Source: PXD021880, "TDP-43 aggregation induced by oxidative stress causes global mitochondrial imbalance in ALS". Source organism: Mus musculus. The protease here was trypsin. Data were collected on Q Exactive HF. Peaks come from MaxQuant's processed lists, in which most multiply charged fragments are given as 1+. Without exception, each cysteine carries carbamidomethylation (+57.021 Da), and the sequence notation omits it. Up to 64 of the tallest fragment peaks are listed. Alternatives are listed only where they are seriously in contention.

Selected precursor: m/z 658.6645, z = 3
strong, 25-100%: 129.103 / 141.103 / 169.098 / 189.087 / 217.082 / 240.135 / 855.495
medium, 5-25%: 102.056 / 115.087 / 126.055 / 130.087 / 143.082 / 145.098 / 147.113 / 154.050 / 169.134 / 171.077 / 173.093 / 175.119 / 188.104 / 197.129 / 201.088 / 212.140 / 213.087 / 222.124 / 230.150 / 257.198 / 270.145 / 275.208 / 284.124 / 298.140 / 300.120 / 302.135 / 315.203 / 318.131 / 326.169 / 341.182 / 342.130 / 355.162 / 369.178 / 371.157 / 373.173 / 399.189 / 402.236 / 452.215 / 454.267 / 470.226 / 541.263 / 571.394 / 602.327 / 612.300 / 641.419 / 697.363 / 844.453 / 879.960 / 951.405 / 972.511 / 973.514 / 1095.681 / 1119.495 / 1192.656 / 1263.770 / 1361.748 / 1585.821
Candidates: {"SETAPAETAAPAPVEKSPAK with a sodium ion in place of a proton (+21.982 Da) (unlocalised)": "possible, 40%", "another sequence or form": "possible, 60%"}
Measured neutral mass: 1972.972 Da
Annotated peaks: 102.056: imm(E), 129.103: y1-H2O, 130.087: y1-NH3, 147.113: y1, 189.087: a2, 217.082: b2, 240.135: APA internal, 270.145: TAP internal, 284.124: ETA-H2O internal, 300.120: b3-H2O, 302.135: ETA internal, 315.203: y3, 318.131: b3, 326.169: PVE internal, 341.182: TAPA internal, 371.157: b4-H2O, 399.189: ETAP internal, 402.236: y4, 454.267: PVEK internal, 855.495: y8, 951.405: b10, 1119.495: b12, 1585.821: y16